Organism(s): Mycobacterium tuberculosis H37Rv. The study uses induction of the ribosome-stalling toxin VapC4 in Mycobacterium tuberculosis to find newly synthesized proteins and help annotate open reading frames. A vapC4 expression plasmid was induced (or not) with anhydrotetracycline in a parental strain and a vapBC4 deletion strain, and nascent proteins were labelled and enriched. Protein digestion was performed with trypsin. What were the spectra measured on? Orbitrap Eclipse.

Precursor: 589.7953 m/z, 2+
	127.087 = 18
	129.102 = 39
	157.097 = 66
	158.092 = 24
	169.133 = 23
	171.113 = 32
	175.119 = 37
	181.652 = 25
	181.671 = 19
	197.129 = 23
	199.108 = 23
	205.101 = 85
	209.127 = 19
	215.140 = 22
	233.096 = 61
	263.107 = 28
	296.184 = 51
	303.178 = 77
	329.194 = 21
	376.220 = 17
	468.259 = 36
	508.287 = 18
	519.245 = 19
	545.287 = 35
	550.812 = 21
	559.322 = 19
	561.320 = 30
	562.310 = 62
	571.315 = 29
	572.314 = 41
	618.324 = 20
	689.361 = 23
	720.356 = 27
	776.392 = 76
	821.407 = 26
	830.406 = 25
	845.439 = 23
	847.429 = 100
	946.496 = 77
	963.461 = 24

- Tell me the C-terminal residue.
  Arginine (R).

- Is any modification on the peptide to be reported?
  Modifications to report: none.

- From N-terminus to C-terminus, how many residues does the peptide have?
  Its length is 11 residues.

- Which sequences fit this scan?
    TMVASAVTDQR [0.99]

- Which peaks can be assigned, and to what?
  y1 = 175.119, y2 = 303.178, y5 = 618.324, y6 = 689.361, y7 = 776.392, y8 = 847.429, y9 = 946.496, b2 = 233.096, y1-NH3 = 158.092, y8-NH3 = 830.406, a2 = 205.101, int VA = 171.113

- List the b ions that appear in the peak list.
  b2.